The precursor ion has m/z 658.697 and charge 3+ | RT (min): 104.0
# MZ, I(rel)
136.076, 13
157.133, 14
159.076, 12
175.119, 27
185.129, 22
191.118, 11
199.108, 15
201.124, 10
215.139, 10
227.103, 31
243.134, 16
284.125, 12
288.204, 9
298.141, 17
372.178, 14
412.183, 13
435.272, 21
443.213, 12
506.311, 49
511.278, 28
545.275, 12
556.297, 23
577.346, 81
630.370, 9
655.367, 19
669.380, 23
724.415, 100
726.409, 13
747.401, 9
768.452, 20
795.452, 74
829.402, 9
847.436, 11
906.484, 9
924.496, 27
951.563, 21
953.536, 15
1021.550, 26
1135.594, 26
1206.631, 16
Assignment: LALEELVAGGPEAFAAFLR, very strong, 99%
Modified residues: none
Calculated mass: 1973.0622 Da
Taxon: Homo sapiens
Precursor neutral mass: 1973.069 Da
Assigned peaks: y6 (724.415) | y5 (577.346) | y7 (795.452) | y4 (506.311) | internal-PE (227.103) | y9^2 (511.278) | y1 (175.119) | y8 (924.496) | y11 (1135.594) | y9 (1021.550) | b5 (556.297) | b6 (669.380) | b2 (185.129) | y3 (435.272) | b7 (768.452) | internal-PEA (298.141) | y12 (1206.631) | internal-LE (243.134) | internal-PE-CO (199.108) | b10 (953.536) | a2 (157.133) | internal-LEE (372.178) | internal-GPE (284.125) | internal-ALEE (443.213) | internal-LE-CO (215.139) | y2 (288.204) | y8-H2O (906.484)

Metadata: The sample was obtained from Homo sapiens. Recorded for this sample: material: anti-Flag immunoprecipitate from whole-cell lysate; extract: Flag affinity pull-down, SDS-PAGE gel bands. Protein digestion was performed with trypsin. Fragmentation was carried out by HCD, with Q Exactive HF as the instrument.